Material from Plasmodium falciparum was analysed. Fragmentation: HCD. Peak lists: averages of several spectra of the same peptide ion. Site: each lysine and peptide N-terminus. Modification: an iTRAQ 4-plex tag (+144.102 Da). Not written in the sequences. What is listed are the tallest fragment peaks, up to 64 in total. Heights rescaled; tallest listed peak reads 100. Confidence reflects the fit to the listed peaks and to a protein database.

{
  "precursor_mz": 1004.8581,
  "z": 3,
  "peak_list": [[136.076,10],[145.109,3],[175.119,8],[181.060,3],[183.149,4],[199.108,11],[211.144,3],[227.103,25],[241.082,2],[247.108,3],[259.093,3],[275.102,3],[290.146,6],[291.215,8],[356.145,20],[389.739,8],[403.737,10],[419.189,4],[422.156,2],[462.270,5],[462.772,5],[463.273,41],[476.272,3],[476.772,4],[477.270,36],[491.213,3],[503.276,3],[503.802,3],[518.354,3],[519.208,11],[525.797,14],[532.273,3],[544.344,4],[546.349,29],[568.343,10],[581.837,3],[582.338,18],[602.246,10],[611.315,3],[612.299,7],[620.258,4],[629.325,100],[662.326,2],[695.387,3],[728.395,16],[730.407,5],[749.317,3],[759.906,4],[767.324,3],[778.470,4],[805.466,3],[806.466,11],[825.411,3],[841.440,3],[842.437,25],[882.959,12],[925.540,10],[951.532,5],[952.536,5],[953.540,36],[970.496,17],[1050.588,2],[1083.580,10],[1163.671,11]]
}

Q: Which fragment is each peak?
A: 629.325 -> y5, 953.540 -> b5, 477.270 -> b5²⁺, 546.349 -> b2, 227.103 -> internal PE, 842.437 -> y7, 356.145 -> internal PEE, 582.338 -> b7²⁺, 970.496 -> y8, 728.395 -> y6, 525.797 -> b6²⁺, 882.959 -> b12-H2O²⁺, 806.466 -> b4, 1163.671 -> b7, 199.108 -> internal PE-CO, 519.208 -> internal PEEY, 925.540 -> a5, 403.737 -> b4²⁺, 1083.580 -> y9, 136.076 -> imm(Y), 175.119 -> y1, 612.299 -> y5-NH3, 290.146 -> y2, 759.906 -> b10²⁺, 419.189 -> y3, 778.470 -> a4, 183.149 -> internal PI-CO, 620.258 -> internal PEEYT, 518.354 -> a2, 259.093 -> internal EE, 532.273 -> y4, 825.411 -> y7-NH3, 695.387 -> b9²⁺, 211.144 -> internal PI, 767.324 -> internal PEEYTF, 145.109 -> intact tag, 841.440 -> b11²⁺, 611.315 -> y5-H2O, 1050.588 -> b6, 241.082 -> internal EE-H2O, 422.156 -> internal EEY

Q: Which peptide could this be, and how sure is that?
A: EKPYFPIPEEYTFIQNVPLEDR
Posterior probability: 99%
Runners-up: none